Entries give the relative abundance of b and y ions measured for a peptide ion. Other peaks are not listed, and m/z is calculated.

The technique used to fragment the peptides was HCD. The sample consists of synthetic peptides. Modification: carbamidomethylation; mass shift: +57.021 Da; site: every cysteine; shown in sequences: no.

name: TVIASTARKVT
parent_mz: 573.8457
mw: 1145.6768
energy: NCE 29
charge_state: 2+
ions:
  - [120.066, 103, "y1"]
  - [201.123, 519, "b2"]
  - [219.134, 33, "y2"]
  - [314.207, 179, "b3"]
  - [381.727, 30, "y7++"]
  - [385.245, 91, "b4"]
  - [417.246, 76, "y8++"]
  - [464.782, 64, "b9++"]
  - [473.788, 508, "y9++"]
  - [514.317, 264, "b10++"]
  - [523.322, 50, "y10++"]
  - [573.324, 999, "b6"]
  - [675.415, 130, "y6"]
  - [762.447, 364, "y7"]
  - [833.484, 408, "y8"]
  - [946.568, 441, "y9"]

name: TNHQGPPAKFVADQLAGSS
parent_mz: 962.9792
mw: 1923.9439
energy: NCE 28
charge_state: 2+
ions:
  - [193.082, 71, "y2"]
  - [216.098, 186, "b2"]
  - [250.103, 91, "y3"]
  - [353.157, 945, "b3"]
  - [434.225, 185, "y5"]
  - [481.215, 934, "b4"]
  - [538.237, 759, "b5"]
  - [539.775, 157, "b10++"]
  - [562.283, 161, "y6"]
  - [589.309, 144, "b11++"]
  - [624.828, 205, "b12++"]
  - [635.290, 163, "b6"]
  - [677.310, 82, "y7"]
  - [682.341, 377, "b13++"]
  - [732.342, 179, "b7"]
  - [746.371, 999, "b14++"]
  - [748.347, 64, "y8"]
  - [802.913, 803, "b15++"]
  - [838.431, 587, "b16++"]
  - [855.434, 290, "y17++"]
  - [866.942, 343, "b17++"]
  - [910.458, 268, "b18++"]
  - [931.474, 340, "b9"]
  - [994.484, 114, "y10"]
  - [1078.543, 155, "b10"]
  - [1122.579, 152, "y11"]
  - [1177.611, 523, "b11"]
  - [1193.616, 117, "y12"]
  - [1248.648, 280, "b12"]
  - [1363.675, 393, "b13"]
  - [1387.722, 412, "y14"]
  - [1444.743, 342, "y15"]
  - [1491.734, 184, "b14"]
  - [1572.802, 88, "y16"]
  - [1604.818, 99, "b15"]

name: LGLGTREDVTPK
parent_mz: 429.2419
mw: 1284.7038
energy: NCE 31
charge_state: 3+
ions:
  - [147.113, 139, "y1"]
  - [171.113, 168, "b2"]
  - [244.166, 999, "y2"]
  - [284.197, 5, "b3"]
  - [341.218, 4, "b4"]
  - [345.213, 68, "y3"]
  - [421.722, 5, "b8++"]
  - [422.730, 7, "y7++"]
  - [444.282, 89, "y4"]
  - [471.256, 4, "b9++"]
  - [473.254, 23, "y8++"]
  - [501.764, 285, "y9++"]
  - [521.780, 2, "b10++"]
  - [558.306, 225, "y10++"]
  - [559.309, 32, "y5"]
  - [570.306, 5, "b11++"]
  - [586.817, 880, "y11++"]
  - [598.367, 4, "b6"]
  - [688.351, 8, "y6"]
  - [842.437, 7, "b8"]
  - [844.452, 19, "y7"]
  - [941.505, 6, "b9"]
  - [945.500, 1, "y8"]
  - [1002.521, 12, "y9"]
  - [1042.553, 1, "b10"]

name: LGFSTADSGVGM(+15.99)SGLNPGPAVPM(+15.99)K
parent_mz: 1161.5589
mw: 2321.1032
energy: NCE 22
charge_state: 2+
ions:
  - [391.201, 999, "y3"]
  - [490.269, 74, "y4"]
  - [577.298, 31, "b6"]
  - [658.359, 85, "y6"]
  - [692.325, 82, "b7"]
  - [715.381, 25, "y7"]
  - [779.357, 17, "b8"]
  - [812.433, 678, "y8"]
  - [926.476, 165, "y9"]
  - [935.447, 168, "b10"]
  - [959.456, 25, "y20++"]
  - [1039.560, 20, "y10"]
  - [1076.506, 34, "y22++"]
  - [1096.582, 63, "y11"]
  - [1139.504, 83, "b12"]
  - [1183.614, 115, "y12"]
  - [1226.536, 48, "b13"]
  - [1387.671, 290, "y14"]
  - [1396.641, 115, "b15"]
  - [1486.739, 32, "y15"]
  - [1510.684, 420, "b16"]
  - [1543.761, 59, "y16"]
  - [1630.793, 131, "y17"]
  - [1664.758, 74, "b18"]
  - [1745.820, 64, "y18"]
  - [1832.848, 62, "b20"]
  - [1931.917, 533, "b21"]

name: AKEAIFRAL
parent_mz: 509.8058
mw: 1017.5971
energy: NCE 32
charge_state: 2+
ions:
  - [132.102, 8, "y1"]
  - [200.139, 186, "b2"]
  - [203.139, 7, "y2"]
  - [329.182, 98, "b3"]
  - [359.240, 36, "y3"]
  - [400.219, 36, "b4"]
  - [408.740, 13, "b7++"]
  - [444.259, 7, "b8++"]
  - [474.287, 135, "y8++"]
  - [506.309, 180, "y4"]
  - [513.303, 15, "b5"]
  - [619.393, 185, "y5"]
  - [660.372, 6, "b6"]
  - [690.430, 501, "y6"]
  - [816.473, 4, "b7"]
  - [819.472, 999, "y7"]
  - [947.567, 10, "y8"]

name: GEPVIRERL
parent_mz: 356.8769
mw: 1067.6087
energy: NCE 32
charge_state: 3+
ions:
  - [132.102, 46, "y1"]
  - [187.071, 179, "b2"]
  - [287.177, 101, "y4++"]
  - [288.203, 47, "y2"]
  - [343.719, 147, "y5++"]
  - [393.253, 373, "y6++"]
  - [417.246, 35, "y3"]
  - [441.780, 999, "y7++"]
  - [573.347, 40, "y4"]
  - [652.378, 26, "b6"]

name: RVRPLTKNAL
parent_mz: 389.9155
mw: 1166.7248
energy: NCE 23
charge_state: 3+
ions:
  - [132.102, 352, "y1"]
  - [203.139, 214, "y2"]
  - [206.643, 105, "b3++"]
  - [362.235, 51, "b6++"]
  - [378.734, 49, "y7++"]
  - [412.278, 35, "b3"]
  - [426.282, 397, "b7++"]
  - [445.277, 31, "y4"]
  - [483.304, 809, "b8++"]
  - [506.319, 35, "y9++"]
  - [518.822, 999, "b9++"]
  - [546.325, 64, "y5"]
  - [756.461, 33, "y7"]

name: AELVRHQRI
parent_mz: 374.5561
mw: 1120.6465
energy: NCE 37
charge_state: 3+
ions:
  - [132.102, 16, "y1"]
  - [201.087, 130, "b2"]
  - [277.164, 43, "y4++"]
  - [288.203, 42, "y2"]
  - [314.171, 3, "b3"]
  - [355.214, 40, "y5++"]
  - [404.749, 999, "y6++"]
  - [416.262, 107, "y3"]
  - [461.291, 225, "y7++"]
  - [525.812, 95, "y8++"]
  - [553.320, 211, "y4"]
  - [808.490, 3, "y6"]

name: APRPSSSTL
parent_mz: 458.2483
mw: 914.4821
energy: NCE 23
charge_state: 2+
ions:
  - [132.102, 515, "y1"]
  - [169.097, 10, "b2"]
  - [233.150, 392, "y2"]
  - [298.661, 13, "b6++"]
  - [320.182, 30, "y3"]
  - [325.198, 101, "b3"]
  - [342.177, 32, "b7++"]
  - [392.701, 266, "b8++"]
  - [407.214, 9, "y4"]
  - [422.730, 81, "y8++"]
  - [509.283, 47, "b5"]
  - [591.298, 85, "y6"]
  - [596.315, 202, "b6"]
  - [683.347, 650, "b7"]
  - [747.400, 34, "y7"]
  - [784.395, 999, "b8"]
  - [844.452, 25, "y8"]

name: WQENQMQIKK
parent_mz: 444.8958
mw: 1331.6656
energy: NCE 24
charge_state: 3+
ions:
  - [147.113, 526, "y1"]
  - [275.208, 233, "y2"]
  - [315.145, 208, "b2"]
  - [324.199, 44, "y5++"]
  - [388.292, 277, "y3"]
  - [509.771, 949, "y8++"]
  - [516.350, 514, "y4"]
  - [558.231, 120, "b4"]
  - [573.800, 999, "y9++"]
  - [647.391, 343, "y5"]
  - [686.289, 227, "b5"]
  - [889.492, 39, "y7"]

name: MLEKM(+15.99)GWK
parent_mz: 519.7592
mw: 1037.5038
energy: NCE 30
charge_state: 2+
ions:
  - [147.113, 329, "y1"]
  - [245.132, 513, "b2"]
  - [333.192, 65, "y2"]
  - [374.174, 85, "b3"]
  - [390.214, 131, "y3"]
  - [397.697, 136, "y6++"]
  - [454.239, 588, "y7++"]
  - [537.249, 207, "y4"]
  - [649.305, 24, "b5"]
  - [665.344, 339, "y5"]
  - [794.387, 999, "y6"]
  - [892.406, 83, "b7"]
  - [907.471, 472, "y7"]